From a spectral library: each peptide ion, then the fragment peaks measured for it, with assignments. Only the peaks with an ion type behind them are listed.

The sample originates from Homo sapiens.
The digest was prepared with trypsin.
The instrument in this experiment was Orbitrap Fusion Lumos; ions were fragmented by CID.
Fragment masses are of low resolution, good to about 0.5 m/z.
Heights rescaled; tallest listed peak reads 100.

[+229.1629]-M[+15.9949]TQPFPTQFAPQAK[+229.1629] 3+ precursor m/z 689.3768
336.9,52.3 = y4(2+)
372.3,7.8 = y5(2+)
376.4,29.2 = y1
447.3,14.6 = y2
510.0,4.7 = y7(2+)
580.1,9.5 = b8-H2O(2+)
600.0,5.0 = y9-H2O(2+)
606.4,16.3 = b3
607.3,7.1 = b3 M+1
609.3,28.4 = y9(2+)
653.6,12.4 = b9-H2O(2+)
662.7,95.0 = b9(2+)
672.5,100.0 = y4
673.5,45.9 = y4 M+1
743.5,9.9 = y5
850.5,42.1 = b5
851.5,26.7 = b5 M+1
890.5,6.1 = y6
1394.7,7.0 = b10
Conf.: very strong

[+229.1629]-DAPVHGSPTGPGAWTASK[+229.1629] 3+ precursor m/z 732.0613
375.3,10.3 = b5(2+)
376.3,15.7 = y1
404.0,15.6 = b6(2+)
416.3,10.5 = b2
447.5,28.3 = b7(2+)
463.4,18.5 = y2
517.3,8.7 = y3-NH3
524.1,12.3 = y8(2+)
534.4,31.2 = y3
535.4,10.7 = y3 M+1
546.6,11.0 = b9(2+)
552.6,11.7 = y9(2+)
566.1,19.5 = b10-H2O(2+)
575.2,23.3 = b10(2+)
584.5,8.2 = a4
612.4,21.1 = b4
613.4,8.6 = b4 M+1
635.5,49.7 = y4
636.4,24.4 = y4 M+1
651.7,75.8 = y11(2+) or b12(2+)
687.7,100.0 = b13(2+)
714.7,32.6 = y13-H2O(2+)
723.7,27.1 = y13(2+)
749.5,14.4 = b5
780.9,40.9 = b14(2+)
821.6,42.6 = y5
892.6,8.0 = y6
893.6,35.6 = b7
894.5,21.7 = b7 M+1
1046.7,16.9 = y8
1103.7,14.1 = y9
1104.6,10.6 = y9 M+1
1302.8,12.5 = b12
Conf.: very strong

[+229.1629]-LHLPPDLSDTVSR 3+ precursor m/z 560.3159
345.7,3.6 = b4(2+)
451.9,4.9 = b6(2+)
462.3,2.3 = y4
480.4,11.3 = b2
508.4,4.3 = b7(2+)
535.0,3.4 = y10-H2O(2+)
543.9,100.0 = y10(2+)
593.4,47.9 = b3
594.5,2.4 = b3 M+1
609.4,2.7 = b9(2+)
664.4,3.9 = y6
777.5,2.7 = y7
892.5,1.3 = y8
989.6,7.3 = y9
1086.6,2.7 = y10
Conf.: very strong

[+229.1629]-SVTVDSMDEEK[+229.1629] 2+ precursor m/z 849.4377
289.3,2.7 = a1
317.3,10.6 = b1
376.3,16.5 = y1
388.3,6.3 = a2
398.4,2.0 = b2-H2O
416.3,14.3 = b2
487.4,1.8 = y2-H2O
499.3,4.0 = b3-H2O
505.4,14.5 = y2
517.4,19.3 = b3
588.5,4.2 = a4
598.5,7.4 = b4-H2O
616.5,20.2 = b4
634.5,61.3 = y3
713.5,1.9 = b5-H2O
731.5,100.0 = b5
749.5,13.3 = y4
818.5,8.8 = b6
840.5,20.5 = precursor-H2O(2+)
880.5,7.5 = y5
931.5,2.8 = b7-H2O
949.6,9.2 = b7
967.6,96.8 = y6
968.5,4.8 = y6 M+1
1046.5,1.8 = b8-H2O
1064.6,62.5 = b8
1082.6,34.3 = y7
1181.6,16.9 = y8
1193.7,15.2 = b9
1264.7,1.9 = y9-H2O
1282.7,31.8 = y9
1283.6,2.7 = y9 M+1
1322.7,19.5 = b10
1323.6,2.5 = b10 M+1
1381.8,12.3 = y10
Conf.: very strong

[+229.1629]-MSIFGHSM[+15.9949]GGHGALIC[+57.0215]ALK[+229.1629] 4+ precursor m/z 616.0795
360.9,11.9 = y4(2+)
376.4,33.8 = y1
377.3,5.6 = y1 M+1
489.4,31.3 = y2
490.4,8.6 = y2 M+1
506.2,37.2 = b13(3+)
544.0,100.0 = b14(3+)
560.4,30.2 = y3
581.7,42.8 = b15(3+)
635.0,42.4 = y10(2+) or b16(3+)
658.7,57.4 = b17(3+)
696.4,20.5 = b18(3+)
708.4,2.1 = b4
720.5,37.3 = y4
721.5,15.3 = y4 M+1
758.6,17.5 = b13(2+)
814.9,9.0 = b14(2+)
833.6,5.7 = y5
834.6,2.9 = y5 M+1
871.8,30.4 = b15(2+)
Conf.: strong